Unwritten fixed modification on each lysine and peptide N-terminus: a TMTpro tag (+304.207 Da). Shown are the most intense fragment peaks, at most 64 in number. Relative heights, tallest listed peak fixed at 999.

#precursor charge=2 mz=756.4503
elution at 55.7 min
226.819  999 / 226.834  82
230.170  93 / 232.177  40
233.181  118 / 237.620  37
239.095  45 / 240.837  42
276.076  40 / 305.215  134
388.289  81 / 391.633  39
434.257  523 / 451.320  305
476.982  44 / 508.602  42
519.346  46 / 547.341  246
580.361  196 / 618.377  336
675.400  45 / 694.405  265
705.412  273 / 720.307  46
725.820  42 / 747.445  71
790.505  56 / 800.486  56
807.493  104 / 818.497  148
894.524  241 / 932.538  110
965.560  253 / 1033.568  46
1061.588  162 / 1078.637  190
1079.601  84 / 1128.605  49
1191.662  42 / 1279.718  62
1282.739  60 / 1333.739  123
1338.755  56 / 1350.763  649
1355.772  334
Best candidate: EIASLNEK (0.65); alternatively ELASLNEK (0.35)
I/L variants: identical fragment masses.
Neutral mass: 1510.886 Da
Fragment ions (top candidate):
  305.215 cleaved tag
  434.257 b1
  451.320 y1
  519.346 a2
  547.341 b2
  580.361 y2
  618.377 b3
  694.405 y3
  705.412 b4
  747.445 prec-H2O++
  790.505 a5
  800.486 b5-H2O
  807.493 y4
  818.497 b5
  894.524 y5
  932.538 b6
  965.560 y6
  1061.588 b7
  1078.637 y7

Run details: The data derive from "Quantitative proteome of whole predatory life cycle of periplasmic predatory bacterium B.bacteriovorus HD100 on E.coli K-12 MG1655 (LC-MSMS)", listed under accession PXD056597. The origin of the sample is Bdellovibrio bacteriovorus HD100. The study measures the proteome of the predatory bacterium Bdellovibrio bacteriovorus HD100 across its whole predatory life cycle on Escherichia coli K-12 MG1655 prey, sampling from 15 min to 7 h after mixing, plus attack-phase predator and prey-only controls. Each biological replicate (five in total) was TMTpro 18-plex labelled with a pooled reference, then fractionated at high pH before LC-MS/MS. Conditions of this sample: strain: HD100 and K-12 MG1655; material: cell pellet; genotype: wild type; medium: Ca/HEPES buffer. The proteins had been digested by trypsin. What were the spectra measured on? Orbitrap Fusion Lumos.